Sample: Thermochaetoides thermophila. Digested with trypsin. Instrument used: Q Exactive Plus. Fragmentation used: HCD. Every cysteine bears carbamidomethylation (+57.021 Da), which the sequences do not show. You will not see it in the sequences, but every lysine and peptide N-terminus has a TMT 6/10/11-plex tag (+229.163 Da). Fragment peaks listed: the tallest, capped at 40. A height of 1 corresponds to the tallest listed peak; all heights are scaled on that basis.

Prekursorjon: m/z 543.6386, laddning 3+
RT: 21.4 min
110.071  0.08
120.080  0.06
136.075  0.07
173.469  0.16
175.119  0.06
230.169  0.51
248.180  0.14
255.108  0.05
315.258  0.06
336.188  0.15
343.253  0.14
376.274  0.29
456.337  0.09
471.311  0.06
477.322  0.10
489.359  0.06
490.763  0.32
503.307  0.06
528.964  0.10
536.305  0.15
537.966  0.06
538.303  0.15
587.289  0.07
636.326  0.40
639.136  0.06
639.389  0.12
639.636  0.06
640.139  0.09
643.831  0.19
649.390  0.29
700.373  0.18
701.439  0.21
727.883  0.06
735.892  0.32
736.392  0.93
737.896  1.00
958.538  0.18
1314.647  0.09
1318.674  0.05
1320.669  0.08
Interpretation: LISTQADLCK + a sodium ion in place of a proton (+21.982 Da) (site open) [good, 90%]
Protein's organism: Chaetomium thermophilum
Fragment assignments:
* 230.169 = tag ion
* 315.258 = a1
* 343.253 = b1
* 376.274 = y1
* 456.337 = b2
* 536.305 = y2
* 537.966 = prec-NH3(3+)
* 587.289 = y8(2+)
* 643.831 = y9(2+)
* 649.390 = y3